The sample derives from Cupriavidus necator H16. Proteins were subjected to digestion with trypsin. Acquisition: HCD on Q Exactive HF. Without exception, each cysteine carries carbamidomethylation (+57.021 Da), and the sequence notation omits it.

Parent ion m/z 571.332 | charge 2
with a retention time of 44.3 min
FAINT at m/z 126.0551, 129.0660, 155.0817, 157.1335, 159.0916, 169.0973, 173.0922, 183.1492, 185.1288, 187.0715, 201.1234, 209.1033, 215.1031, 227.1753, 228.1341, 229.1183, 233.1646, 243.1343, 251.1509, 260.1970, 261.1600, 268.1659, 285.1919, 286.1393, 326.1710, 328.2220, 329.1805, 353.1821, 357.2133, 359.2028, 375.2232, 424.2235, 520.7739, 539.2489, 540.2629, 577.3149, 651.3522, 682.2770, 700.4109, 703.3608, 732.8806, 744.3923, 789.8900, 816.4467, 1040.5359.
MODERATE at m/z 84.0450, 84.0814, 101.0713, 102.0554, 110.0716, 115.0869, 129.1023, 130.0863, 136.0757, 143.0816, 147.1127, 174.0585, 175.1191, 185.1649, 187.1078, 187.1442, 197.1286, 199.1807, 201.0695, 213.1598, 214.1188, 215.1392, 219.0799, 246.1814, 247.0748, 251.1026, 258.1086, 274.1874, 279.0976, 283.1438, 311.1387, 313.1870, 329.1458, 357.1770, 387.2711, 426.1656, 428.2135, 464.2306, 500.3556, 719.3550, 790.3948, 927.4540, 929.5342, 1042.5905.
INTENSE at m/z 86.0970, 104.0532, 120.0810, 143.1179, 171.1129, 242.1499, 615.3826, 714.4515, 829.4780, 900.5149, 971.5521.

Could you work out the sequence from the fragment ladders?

The precursor ion (m/z 571.332, charge 2+) has a neutral mass of 1140.649 Da.

Here is the y series, read from the C-terminus and starting from water plus a proton (19.018):
y1 175.1191: +156.1013 = R
y2 274.1874: +99.0683 = V
y3 387.2711: +113.0837 = L/I
y4 500.3556: +113.0845 = L/I
y5 615.3826: +115.0270 = D
y6 714.4515: +99.0689 = V
y7 829.4780: +115.0265 = D
y8 900.5149: +71.0369 = A
y9 971.5521: +71.0372 = A
y10 1042.5905: +71.0384 = A
Between the last y ion and the whole peptide (MH+): 99.07 = V

Beginning at a proton (1.007), read the b ions from the N-terminus:
b2 171.1129: +170.1056 = a gap (could be A + V, or G + L/I, in either order)
b3 242.1499: +71.0370 = A
b4 313.1870: +71.0371 = A
b5 428.2135: +115.0265 = D

The match is VAAADVDLLVR (calculated mass 1140.650 Da). Note that the steps do not separate L from I.

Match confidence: 0.99
Fragment assignments: L/I immonium (86.0970), int. AA-CO (115.0869), int. AA (143.0816), a2 (143.1179), b2 (171.1129), y1 (175.1191), int. LV-CO (185.1649), int. AD (187.0715), int. DV-CO (187.1078), int. LL-CO (199.1807), int. DL-CO (201.1234), int. LV (213.1598), int. AAA (214.1188), int. DV (215.1031), int. LL (227.1753), int. DL (229.1183), b3 (242.1499), int. AAD (258.1086), y2 (274.1874), a4 (285.1919), int. ADV (286.1393), b4 (313.1870), int. AAAD (329.1458), int. AADV (357.1770), y3 (387.2711), b5 (428.2135), y4 (500.3556), y5 (615.3826), y6 (714.4515), y7 (829.4780), y8 (900.5149), y9 (971.5521), y10 (1042.5905)